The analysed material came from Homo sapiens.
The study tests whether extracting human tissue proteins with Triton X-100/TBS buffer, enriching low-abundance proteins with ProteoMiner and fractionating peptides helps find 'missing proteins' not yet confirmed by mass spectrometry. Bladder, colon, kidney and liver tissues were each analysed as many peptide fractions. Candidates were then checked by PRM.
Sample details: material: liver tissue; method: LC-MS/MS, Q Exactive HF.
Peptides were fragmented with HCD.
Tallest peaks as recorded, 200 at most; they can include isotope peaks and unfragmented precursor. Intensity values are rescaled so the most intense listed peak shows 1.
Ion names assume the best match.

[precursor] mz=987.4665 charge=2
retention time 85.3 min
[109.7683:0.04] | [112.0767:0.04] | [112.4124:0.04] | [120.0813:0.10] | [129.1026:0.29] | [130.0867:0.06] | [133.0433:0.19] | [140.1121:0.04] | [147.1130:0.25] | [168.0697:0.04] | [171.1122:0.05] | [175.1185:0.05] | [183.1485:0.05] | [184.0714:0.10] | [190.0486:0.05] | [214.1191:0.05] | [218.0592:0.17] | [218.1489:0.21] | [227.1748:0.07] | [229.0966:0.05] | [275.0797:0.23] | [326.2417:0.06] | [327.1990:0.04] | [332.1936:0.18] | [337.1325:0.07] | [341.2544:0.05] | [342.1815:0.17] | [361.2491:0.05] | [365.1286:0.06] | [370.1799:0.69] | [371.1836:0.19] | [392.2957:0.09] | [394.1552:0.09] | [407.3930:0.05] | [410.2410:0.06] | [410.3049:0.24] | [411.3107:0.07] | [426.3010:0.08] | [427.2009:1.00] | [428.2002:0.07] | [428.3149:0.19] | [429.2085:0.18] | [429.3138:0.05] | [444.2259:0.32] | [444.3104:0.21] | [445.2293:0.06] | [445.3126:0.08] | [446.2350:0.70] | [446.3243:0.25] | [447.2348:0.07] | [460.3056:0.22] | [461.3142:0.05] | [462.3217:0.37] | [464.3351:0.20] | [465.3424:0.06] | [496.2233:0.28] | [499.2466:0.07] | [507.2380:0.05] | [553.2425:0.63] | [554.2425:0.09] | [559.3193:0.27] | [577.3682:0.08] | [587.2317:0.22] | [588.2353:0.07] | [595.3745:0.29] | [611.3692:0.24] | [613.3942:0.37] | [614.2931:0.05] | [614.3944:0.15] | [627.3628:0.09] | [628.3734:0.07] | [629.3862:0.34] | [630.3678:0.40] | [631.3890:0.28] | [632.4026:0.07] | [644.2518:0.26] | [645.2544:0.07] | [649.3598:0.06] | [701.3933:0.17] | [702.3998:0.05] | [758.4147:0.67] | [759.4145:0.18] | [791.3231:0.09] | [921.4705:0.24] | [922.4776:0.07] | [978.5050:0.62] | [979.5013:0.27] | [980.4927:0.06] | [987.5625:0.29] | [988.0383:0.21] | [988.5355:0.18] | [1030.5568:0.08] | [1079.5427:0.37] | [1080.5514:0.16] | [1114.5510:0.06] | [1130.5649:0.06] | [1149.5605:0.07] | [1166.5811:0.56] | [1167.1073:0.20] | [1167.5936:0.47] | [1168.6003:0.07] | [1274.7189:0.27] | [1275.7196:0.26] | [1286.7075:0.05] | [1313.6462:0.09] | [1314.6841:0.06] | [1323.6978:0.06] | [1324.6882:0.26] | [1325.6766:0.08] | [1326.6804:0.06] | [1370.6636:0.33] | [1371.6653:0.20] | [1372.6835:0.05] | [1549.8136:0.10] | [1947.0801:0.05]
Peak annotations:
y(4) 446.2350
y(8) 758.4147
y(10) 978.5050
y(12) 1166.5811
y(12) 13C 1167.5936
y(11) 1079.5427
y(14) 1370.6636
b(4) 444.2259
y(1)-H2O 129.1026
y(10) 13C 979.5013
y(5) 559.3193
y(1) 147.1130
y(9) 921.4705
internal GC(+57.02)G 275.0797
y(2) 218.1489
y(14) 13C 1371.6653
a(1) 133.0433
y(4)-NH3 429.2085
y(3) 332.1936
y(8) 13C 759.4145
y(7) 701.3933
y(11) 13C 1080.5514
imm(F) 120.0813
y(13) 1313.6462
y(12)-NH3 1149.5605
y(4) 13C 447.2348
y(9) 13C 922.4776
y(12) 13C2 1168.6003
b(4) 13C 445.2293
y(1)-NH3 130.0867
internal C(+57.02)GF 365.1286
y(7) 13C 702.3998
Call: C(+57.02)LLGC(+57.02)GFSTGYGAAINNAK - 0.99
Molecular formula: C84H132N24O27S2
Error: +2.5 ppm
Matched intensity: 39%
Species: Homo sapiens
Observed mass: 1972.918 Da